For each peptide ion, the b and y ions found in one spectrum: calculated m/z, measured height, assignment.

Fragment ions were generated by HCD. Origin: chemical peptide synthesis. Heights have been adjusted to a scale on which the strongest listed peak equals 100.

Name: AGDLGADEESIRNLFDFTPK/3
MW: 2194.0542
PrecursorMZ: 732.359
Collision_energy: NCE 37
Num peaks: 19
129.066 21 b2
147.113 17 y1
244.093 90 b3
244.166 100 y2
345.213 12 y3
357.177 3 b4
414.198 3 b5
485.235 1 b6
492.282 9 y4
607.309 4 y5
669.364 2 y11²⁺
733.886 2 y12²⁺
754.377 3 y6
798.407 4 y13²⁺
855.920 5 y14²⁺
891.439 5 y15²⁺
919.950 19 y16²⁺
976.492 4 y17²⁺
981.504 2 y8

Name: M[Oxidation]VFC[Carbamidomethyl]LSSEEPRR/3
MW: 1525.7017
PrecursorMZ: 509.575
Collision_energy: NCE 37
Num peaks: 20
175.119 46 y1
214.640 30 y3²⁺
247.111 18 b2
279.161 12 y4²⁺
331.220 1 y2
343.683 2 y5²⁺
387.199 10 y6²⁺
394.180 9 b3
428.273 40 y3
430.715 39 y7²⁺
487.257 44 y8²⁺
554.210 1 b4
557.315 9 y4
567.272 77 y9²⁺
640.806 100 y10²⁺
690.340 12 y11²⁺
773.390 8 y6
860.422 16 y7
973.506 8 y8
1133.537 2 y9

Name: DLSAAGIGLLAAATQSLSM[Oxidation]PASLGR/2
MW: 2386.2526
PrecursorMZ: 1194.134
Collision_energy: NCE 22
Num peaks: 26
175.119 13 y1
232.140 35 y2
345.224 11 y3
432.257 14 y4
515.246 9 b6
600.346 100 y6
628.330 17 b7
747.382 17 y7
798.436 15 b9
834.414 26 y8
911.520 22 b10
947.498 12 y9
982.557 19 b11
1034.530 22 y10
1036.562 10 y22²⁺
1053.594 21 b12
1124.631 20 b13
1162.589 24 y11
1263.636 25 y12
1334.673 28 y13
1353.737 9 b15
1405.710 17 y14
1440.769 9 b16
1476.748 26 y15
1589.832 9 y16
1787.921 14 b19

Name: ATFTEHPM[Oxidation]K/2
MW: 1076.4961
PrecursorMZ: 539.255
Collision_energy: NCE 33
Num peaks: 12
147.113 44 y1
173.092 32 b2
294.148 11 y2
391.201 100 y3
421.208 15 b4
453.213 41 y7²⁺
503.737 17 y8²⁺
528.260 16 y4
657.302 28 y5
687.310 8 b6
758.350 59 y6
905.419 61 y7

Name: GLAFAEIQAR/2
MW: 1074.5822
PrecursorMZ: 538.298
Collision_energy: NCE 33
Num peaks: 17
171.113 55 b2
175.119 7 y1
242.150 47 b3
246.156 7 y2
308.674 1 y5²⁺
344.193 6 y6²⁺
374.215 13 y3
389.218 3 b4
417.727 4 y7²⁺
453.246 1 y8²⁺
460.255 2 b5
487.299 30 y4
589.298 2 b6
616.341 52 y5
687.378 100 y6
834.447 56 y7
905.484 37 y8

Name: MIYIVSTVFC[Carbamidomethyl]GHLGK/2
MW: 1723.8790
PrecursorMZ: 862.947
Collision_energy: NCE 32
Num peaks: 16
147.113 7 y1
204.134 10 y2
245.132 78 b2
408.195 100 b3
454.277 8 y4
511.299 10 y5
521.279 14 b4
620.348 7 b5
671.329 21 y6
818.398 32 y7
917.466 11 y8
1018.514 19 y9
1105.546 66 y10
1204.614 54 y11
1317.698 19 y12
1480.762 15 y13

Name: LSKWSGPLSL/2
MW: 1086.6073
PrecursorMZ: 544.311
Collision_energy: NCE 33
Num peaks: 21
132.102 40 y1
201.123 26 b2
219.134 100 y2
329.218 5 b3
330.179 1 b6²⁺
332.218 1 y3
378.706 14 b7²⁺
429.271 8 y4
435.248 4 b8²⁺
478.764 5 b9²⁺
486.292 6 y5
515.298 12 b4
573.324 5 y6
602.330 8 b5
659.351 29 b6
756.404 22 b7
759.404 4 y7
869.488 27 b8
887.499 23 y8
956.520 11 b9
974.531 28 y9

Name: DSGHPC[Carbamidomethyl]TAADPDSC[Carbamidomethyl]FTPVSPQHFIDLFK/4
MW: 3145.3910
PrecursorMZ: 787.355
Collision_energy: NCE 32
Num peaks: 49
147.113 18 y1
203.066 3 b2
294.181 19 y2
378.142 3 b7²⁺
397.147 27 b4
407.265 17 y3
413.661 10 b8²⁺
449.180 4 b9²⁺
460.255 3 y7²⁺
476.594 6 y12³⁺
494.199 2 b5
506.693 8 b10²⁺
510.277 4 y13³⁺
522.292 12 y4
524.285 2 y8²⁺
555.219 2 b11²⁺
572.811 24 y9²⁺
612.733 3 b12²⁺
616.327 27 y10²⁺
635.376 8 y5
654.230 9 b6
656.249 5 b13²⁺
665.861 4 y11²⁺
712.347 28 y18³⁺
714.388 86 y12²⁺
736.264 2 b14²⁺
750.689 2 y19³⁺
755.278 11 b7
764.912 39 y13²⁺
782.445 11 y6
826.315 21 b8
838.446 14 y14²⁺
860.322 2 b16²⁺
897.352 32 b9
918.461 8 y15²⁺
919.504 17 y7
961.977 14 y16²⁺
1012.379 100 b10
1019.491 5 y17²⁺
1047.562 4 y8
1068.017 11 y18²⁺
1125.530 2 y19²⁺
1144.615 28 y9
1224.459 8 b12
1231.647 19 y10
1311.491 4 b13
1330.715 2 y11
1427.768 21 y12
1528.816 2 y13